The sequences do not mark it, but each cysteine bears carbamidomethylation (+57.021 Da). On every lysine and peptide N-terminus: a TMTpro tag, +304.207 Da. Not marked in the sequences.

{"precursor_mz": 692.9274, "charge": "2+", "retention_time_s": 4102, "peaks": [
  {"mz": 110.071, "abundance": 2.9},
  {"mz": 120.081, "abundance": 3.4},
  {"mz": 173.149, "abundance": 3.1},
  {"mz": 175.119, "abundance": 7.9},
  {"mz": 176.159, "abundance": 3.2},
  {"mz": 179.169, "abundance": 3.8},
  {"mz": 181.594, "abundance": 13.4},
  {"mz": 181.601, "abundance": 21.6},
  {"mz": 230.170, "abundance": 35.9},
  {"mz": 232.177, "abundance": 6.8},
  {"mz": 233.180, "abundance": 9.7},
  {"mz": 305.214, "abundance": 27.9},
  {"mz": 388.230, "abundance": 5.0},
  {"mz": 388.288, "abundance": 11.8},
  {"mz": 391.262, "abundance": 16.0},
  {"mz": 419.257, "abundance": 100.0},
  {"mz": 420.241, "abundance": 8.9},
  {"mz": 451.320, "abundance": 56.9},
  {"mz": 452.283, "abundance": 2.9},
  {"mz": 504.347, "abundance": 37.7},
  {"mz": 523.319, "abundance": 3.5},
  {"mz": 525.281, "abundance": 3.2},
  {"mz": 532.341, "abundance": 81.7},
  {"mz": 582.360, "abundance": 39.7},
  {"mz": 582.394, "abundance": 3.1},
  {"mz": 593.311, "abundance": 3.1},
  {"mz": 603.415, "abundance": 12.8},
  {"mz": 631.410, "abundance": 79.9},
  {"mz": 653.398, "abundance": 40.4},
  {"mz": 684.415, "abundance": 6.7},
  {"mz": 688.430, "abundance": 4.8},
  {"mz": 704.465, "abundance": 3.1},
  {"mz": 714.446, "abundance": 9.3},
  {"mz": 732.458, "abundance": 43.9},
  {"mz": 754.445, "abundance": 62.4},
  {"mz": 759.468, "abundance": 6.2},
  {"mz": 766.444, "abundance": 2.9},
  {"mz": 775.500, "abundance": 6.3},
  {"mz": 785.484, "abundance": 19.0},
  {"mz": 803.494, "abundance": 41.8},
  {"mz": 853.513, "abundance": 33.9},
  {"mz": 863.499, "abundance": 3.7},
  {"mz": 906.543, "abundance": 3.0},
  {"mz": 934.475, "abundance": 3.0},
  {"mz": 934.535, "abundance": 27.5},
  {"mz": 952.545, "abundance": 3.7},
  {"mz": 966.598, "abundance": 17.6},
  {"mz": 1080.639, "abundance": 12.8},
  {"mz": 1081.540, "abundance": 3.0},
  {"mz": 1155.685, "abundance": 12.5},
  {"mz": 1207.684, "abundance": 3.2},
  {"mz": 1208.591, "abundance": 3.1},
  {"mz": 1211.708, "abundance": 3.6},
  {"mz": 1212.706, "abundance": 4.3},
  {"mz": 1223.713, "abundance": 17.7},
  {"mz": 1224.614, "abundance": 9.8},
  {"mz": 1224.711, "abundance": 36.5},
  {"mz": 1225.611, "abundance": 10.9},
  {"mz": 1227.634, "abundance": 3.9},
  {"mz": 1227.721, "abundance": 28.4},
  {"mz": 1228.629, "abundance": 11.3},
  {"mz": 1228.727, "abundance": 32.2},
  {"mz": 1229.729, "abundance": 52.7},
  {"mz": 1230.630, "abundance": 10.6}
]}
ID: NIVTAMK
Reliability: very high
Modified residues: only the fixed ones
Calculated mass: 1383.8405 Da
Matched intensity: 64%
Bond coverage: 6 of 6
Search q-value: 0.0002
Source protein: Flavin reductase (NADPH) (Blvrb, Q923D2)
Organism: Mus musculus
Neutral mass: 1383.840 Da
Order not shown by the fragments: none
Fragment annotation: tag ion = 305.214 | a1 = 391.262 | b1 = 419.257 | y1 = 451.320 | a2 = 504.347 | b2 = 532.341 | y2 = 582.360 | a3 = 603.415 | b3 = 631.410 | y3 = 653.398 | precursor-NH3 2+ = 684.415 | a4 = 704.465 | b4-H2O = 714.446 | b4 = 732.458 | y4 = 754.445 | a5 = 775.500 | b5-H2O = 785.484 | b5 = 803.494 | y5 = 853.513 | a6 = 906.543 | b6 = 934.535 | y6 = 966.598

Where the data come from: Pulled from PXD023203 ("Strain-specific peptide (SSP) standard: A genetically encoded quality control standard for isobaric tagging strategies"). Organism: Mus musculus. Sample details: material: liver; mixed channels: liver from 8 mouse strains (129S1/SvImJ, A/J, C57BL/6J, CAST/EiJ, NOD/ShiLtJ, NZO/HlLtJ, PWK/PhJ, WSB/EiJ). Protein cleavage by trypsin. Instrument: Orbitrap Eclipse; fragmentation: HCD.